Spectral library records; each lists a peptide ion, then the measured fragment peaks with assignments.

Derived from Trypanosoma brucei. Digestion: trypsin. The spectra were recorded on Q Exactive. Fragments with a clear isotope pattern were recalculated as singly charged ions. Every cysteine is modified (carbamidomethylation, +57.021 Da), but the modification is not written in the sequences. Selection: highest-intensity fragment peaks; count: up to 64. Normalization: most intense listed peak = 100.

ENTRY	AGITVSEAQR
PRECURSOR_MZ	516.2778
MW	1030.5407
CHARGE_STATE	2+
#Peak m/z  Rel. Int. %  assignment
101.071  4  a2
102.056  4  imm. E
120.081  59
127.087  5
129.103  18
130.087  6
136.076  8
141.102  8
147.113  6
155.082  9
157.097  7
169.097  8
171.149  30
173.129  19
175.119  26  y1
185.165  10
199.144  8
201.123  16
207.113  10
213.069  5
213.160  5
215.139  5
233.165  27
241.063  8
242.150  5  b3
244.165  17
256.165  7
261.159  5
272.167  4
304.160  9
325.187  8  b4-H2O
343.199  5  b4
374.215  6  y3
433.203  4
446.273  7
448.202  5
503.258  4  y4
509.198  7
526.226  11
545.341  4
562.246  14
577.246  5
590.290  43  y5
601.294  14
618.334  7
672.339  15
675.380  16
676.309  5
689.357  33  y6
694.288  9
732.400  60
769.384  65
790.404  40  y7
794.331  4
795.336  16
811.441  9
818.402  14
829.453  100
832.405  33
846.345  5
882.370  13
916.484  4
931.478  6
1030.522  79
END
Probability: 99%

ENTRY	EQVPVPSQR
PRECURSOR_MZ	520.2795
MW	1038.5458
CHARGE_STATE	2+
#Peak m/z  Rel. Int. %  assignment
101.072  5  imm. Q
102.056  11  a1
104.053  6
110.072  14
112.087  6  imm. R-NH3
116.071  4
120.081  16
129.066  9
129.103  38
130.087  12
133.043  3
136.076  29
147.077  7
147.113  15
149.046  5
158.092  5  y1-NH3
167.056  18
167.081  3
169.134  11
173.129  4
175.120  22  y1
185.165  3
186.124  4
189.087  3
195.077  3
197.129  6
201.124  3
203.102  3
204.134  5
212.103  4
223.065  4
226.118  5
235.144  9
239.096  4
240.098  25  b2-H2O
244.133  3  y4++
258.109  26  b2
259.074  4
263.141  3
274.122  3
281.051  4
299.061  74
311.172  3
344.976  14
351.201  4
359.029  9
370.687  6
415.036  12
446.272  15
470.234  6  y4-NH3
487.263  30  y4
504.292  4
511.245  12
511.755  6
581.212  6
622.266  3
666.356  3  y6-NH3
683.384  84  y6
688.338  5
708.413  4
777.383  3
782.453  8  y7
882.419  6
1038.523  100
END
Probability: 95%